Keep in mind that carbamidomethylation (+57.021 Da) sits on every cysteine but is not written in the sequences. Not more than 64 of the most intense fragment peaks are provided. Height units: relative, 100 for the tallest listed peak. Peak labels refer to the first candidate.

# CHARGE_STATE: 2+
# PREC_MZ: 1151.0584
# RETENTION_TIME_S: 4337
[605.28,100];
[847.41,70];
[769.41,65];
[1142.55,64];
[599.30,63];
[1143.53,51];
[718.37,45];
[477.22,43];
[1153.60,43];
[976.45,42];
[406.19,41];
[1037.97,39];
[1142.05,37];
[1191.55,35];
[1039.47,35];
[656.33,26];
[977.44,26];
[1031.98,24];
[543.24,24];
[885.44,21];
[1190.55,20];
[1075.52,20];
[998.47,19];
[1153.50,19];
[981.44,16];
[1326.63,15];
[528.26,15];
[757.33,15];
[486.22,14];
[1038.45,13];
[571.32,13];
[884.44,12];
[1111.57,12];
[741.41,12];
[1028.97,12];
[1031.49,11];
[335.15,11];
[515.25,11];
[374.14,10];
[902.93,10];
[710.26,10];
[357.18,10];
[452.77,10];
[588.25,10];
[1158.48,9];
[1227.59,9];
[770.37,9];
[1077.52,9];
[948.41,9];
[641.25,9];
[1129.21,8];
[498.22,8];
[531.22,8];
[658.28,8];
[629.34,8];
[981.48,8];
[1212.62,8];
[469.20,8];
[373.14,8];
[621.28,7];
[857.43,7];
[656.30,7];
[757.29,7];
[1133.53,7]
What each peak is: y(2) (335.15); int(IQD) (357.18); y(3) (406.19); y(4) (477.22); int(IQDE) (486.22); y(5)-17 (588.25); b(5) (599.30); y(5) (605.28); b(6) (656.33); y(6) (718.37); a(7) (741.41); b(7) (769.41); y(7) (847.41); b(8) (884.44); b(9)-17 (981.44); b(9) (998.47); y(18)-18^2 (1028.97); y(18)^2 (1037.97); b(10) (1111.57); parent-18^2 (1142.05); parent-17^2 (1142.55); y(10) (1190.55)
Matches:
* LIQDEGIDNLT[+27.9949]VDELQAACR - 70%
* none of these - 30%
Neutral mass: 2300.102 Da

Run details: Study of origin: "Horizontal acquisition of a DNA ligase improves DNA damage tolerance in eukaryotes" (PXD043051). Species: Adineta vaga. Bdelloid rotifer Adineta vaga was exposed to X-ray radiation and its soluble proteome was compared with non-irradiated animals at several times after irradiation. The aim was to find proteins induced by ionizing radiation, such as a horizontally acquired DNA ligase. The protein sample was treated with trypsin for digestion. Mass spectrometer used: timsTOF Pro.